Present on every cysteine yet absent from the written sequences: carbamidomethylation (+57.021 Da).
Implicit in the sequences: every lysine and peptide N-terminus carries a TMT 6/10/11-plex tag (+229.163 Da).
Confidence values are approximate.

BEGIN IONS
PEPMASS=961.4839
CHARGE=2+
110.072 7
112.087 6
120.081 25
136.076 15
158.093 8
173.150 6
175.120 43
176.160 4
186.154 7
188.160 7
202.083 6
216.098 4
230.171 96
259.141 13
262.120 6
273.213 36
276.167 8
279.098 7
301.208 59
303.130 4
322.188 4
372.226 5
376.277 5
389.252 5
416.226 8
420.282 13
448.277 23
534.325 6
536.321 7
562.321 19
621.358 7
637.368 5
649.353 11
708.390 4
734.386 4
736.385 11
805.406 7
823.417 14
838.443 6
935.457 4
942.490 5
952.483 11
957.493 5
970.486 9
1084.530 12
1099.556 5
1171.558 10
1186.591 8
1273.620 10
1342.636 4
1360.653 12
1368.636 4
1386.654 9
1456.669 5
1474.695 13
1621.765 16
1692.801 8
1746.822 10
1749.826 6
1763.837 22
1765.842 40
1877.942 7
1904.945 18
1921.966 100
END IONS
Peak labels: y(1) = 175.12, y(2) = 276.17, y(3) = 389.25, y(4) = 536.32, y(5) = 637.37, y(7) = 838.44, y(8) = 952.48, y(9) = 1099.56, y(10) = 1186.59, y(11) = 1273.62, y(12) = 1360.65, y(13) = 1474.70, y(14) = 1621.77, b(1) = 301.21, b(2) = 448.28, b(3) = 562.32, b(4) = 649.35, b(5) = 736.39, b(6) = 823.42, b(7) = 970.49, b(8) = 1084.53, b(9) = 1171.56, b(11) = 1386.65, y(1)-NH3 = 158.09, y(2)-NH3 = 259.14, y(3)-NH3 = 372.23, y(6)-NH3 = 734.39, y(8)-NH3 = 935.46, y(12)-H2O = 1342.64, b(6)-H2O = 805.41, b(11)-H2O = 1368.64, a(1) = 273.21, a(2) = 420.28, a(3) = 534.33, a(4) = 621.36, a(5) = 708.39, a(7) = 942.49, precursor = 1921.97, int. NS = 202.08, int. NT = 216.10, int. FN = 262.12, int. SNT = 303.13, immonium R-NH3 = 112.09, immonium F = 120.08, intact tag = 230.17
Candidates: {"AFNSSSFNSNTFLTR": "near certain"}
Modified residues: only the fixed ones | Matched intensity: 79% | Organism: Homo sapiens | Observed mass: 1920.953 Da

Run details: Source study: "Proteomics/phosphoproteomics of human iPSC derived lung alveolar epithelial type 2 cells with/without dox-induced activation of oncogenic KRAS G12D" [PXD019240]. The biological source of the sample is Homo sapiens. The sample: strain: iPSC line with NKX2-1 GFP and SFTPC tdTomato reporters; material: iPSC-derived alveolar epithelial type 2 cells; genotype: doxycycline-inducible KRAS G12D in AAVS1; extract: whole proteome; tmt mix: doxycycline vs vehicle. The peptides result from digestion with trypsin. The mass spectrometer was Q Exactive HF-X. Processing: isotope clusters collapsed and converted to charge 1; other peaks left as measured.